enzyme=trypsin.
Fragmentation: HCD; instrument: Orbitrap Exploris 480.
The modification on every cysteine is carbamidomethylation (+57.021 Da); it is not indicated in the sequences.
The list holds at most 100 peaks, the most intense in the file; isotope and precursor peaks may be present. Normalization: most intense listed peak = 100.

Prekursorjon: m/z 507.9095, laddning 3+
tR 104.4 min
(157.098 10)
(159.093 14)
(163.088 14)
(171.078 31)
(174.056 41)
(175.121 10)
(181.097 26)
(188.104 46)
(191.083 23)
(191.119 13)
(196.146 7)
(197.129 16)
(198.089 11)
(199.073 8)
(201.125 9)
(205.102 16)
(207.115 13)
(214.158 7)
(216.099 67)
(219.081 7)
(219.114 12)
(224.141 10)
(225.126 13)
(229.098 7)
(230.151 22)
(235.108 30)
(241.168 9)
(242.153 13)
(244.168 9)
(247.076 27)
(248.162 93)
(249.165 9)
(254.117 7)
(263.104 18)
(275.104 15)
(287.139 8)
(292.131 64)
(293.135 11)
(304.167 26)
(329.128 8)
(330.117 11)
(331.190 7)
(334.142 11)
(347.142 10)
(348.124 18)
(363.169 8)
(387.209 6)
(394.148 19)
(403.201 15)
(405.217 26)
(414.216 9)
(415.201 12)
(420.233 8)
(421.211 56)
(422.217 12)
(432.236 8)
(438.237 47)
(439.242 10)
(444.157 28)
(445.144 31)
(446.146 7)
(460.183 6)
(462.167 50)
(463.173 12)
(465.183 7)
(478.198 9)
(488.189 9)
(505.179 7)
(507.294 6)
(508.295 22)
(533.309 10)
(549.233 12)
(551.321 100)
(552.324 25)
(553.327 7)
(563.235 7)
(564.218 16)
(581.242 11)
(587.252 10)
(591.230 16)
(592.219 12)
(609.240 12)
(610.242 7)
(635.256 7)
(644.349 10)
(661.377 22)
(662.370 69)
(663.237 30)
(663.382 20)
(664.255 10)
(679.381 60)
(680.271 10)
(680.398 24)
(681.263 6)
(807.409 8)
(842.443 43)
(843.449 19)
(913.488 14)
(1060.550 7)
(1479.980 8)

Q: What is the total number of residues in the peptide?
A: 12 residues in total.

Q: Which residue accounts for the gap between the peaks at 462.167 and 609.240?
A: That is a gap of 147.073, so it matches phenylalanine (F) (residue mass 147.068).

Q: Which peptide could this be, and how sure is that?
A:
#1 NTMDFAYQLW(+3.99)TK (fairly high, 90%)

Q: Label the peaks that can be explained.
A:
y4 551.321
y2 248.162
b2 216.099
int(YQ) 292.131
y5 679.381
y3-NH3 421.211
b4 462.167
y3 438.237
a2 188.104
y6 842.443
b4-NH3 445.144
int(AY) 235.108
b4-H2O 444.157
int(MD) 247.076
int(YQL) 405.217
int(LW(+3.99)) 304.167
y4 isotope 552.324
y5-H2O 661.377
y2-H2O 230.151
int(MDF) 394.148
y6 isotope 843.449
int(TMD) 348.124
int(DF) 263.104
b5-H2O 591.230
imm. W 159.093
y7 913.488
int(FA-CO) 191.119
int(AY-CO) 207.115
int(QL) 242.153
b5 609.240
b4 isotope 463.173
int(FA) 219.114
y3-NH3 isotope 422.217
a5 581.242
b2-H2O 198.089
int(DFA) 334.142
int(YQ) isotope 293.135
b3-NH3 330.117
b3 347.142
y4-H2O 533.309
y3 isotope 439.242
b6 680.271
y2 isotope 249.165
b3-H2O 329.128
int(AYQ) 363.169
b2-NH3 199.073
int(MDFA) 465.183
y5-H2O++ 331.190
b4-NH3 isotope 446.146
int(QL-CO) 214.158
int(MD-CO) 219.081
y4 2nd isotope 553.327
y8 1060.550
b5 isotope 610.242

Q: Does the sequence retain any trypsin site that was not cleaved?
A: Zero.